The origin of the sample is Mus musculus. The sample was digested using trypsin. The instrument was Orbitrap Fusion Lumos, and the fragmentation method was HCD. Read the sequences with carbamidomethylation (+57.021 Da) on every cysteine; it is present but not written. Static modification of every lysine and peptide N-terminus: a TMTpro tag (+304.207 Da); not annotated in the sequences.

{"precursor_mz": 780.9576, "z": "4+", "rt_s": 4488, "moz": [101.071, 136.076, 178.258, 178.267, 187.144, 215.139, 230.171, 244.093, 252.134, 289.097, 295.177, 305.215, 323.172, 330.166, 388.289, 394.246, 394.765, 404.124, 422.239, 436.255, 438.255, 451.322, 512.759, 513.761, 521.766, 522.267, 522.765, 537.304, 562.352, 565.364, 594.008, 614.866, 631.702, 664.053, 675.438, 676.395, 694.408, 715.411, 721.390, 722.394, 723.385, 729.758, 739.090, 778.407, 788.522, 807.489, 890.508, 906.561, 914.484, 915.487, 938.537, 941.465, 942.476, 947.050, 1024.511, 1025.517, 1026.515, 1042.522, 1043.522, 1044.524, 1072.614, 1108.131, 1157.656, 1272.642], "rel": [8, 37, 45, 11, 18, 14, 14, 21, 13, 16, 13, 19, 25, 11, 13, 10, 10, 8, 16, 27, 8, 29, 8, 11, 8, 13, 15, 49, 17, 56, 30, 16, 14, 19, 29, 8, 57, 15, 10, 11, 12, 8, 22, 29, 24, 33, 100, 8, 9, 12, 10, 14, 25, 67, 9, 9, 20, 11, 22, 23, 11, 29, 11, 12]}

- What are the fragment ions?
  int(EN) (244.093), int(PPG) (252.134), intact tag (305.215), int(PPGA) (323.172), int(PPGAV) (422.239), y1 (451.322), b3 (562.352), y2 (565.364), b14+++ (594.008), y9++ (614.866), b15+++ (631.702), b16+++ (664.053), b4 (675.438), y3-H2O (676.395), y3 (694.408), b18+++ (715.411), b19+++ (739.090), b5 (788.522), y4 (807.489), b14++ (890.508), y5 (906.561), b15-NH3++ (938.537), b15++ (947.050), b18++ (1072.614), b19++ (1108.131), b20++ (1157.656)

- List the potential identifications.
  GTVIIIANHGDRIDIPPGAVLENK, probability 99%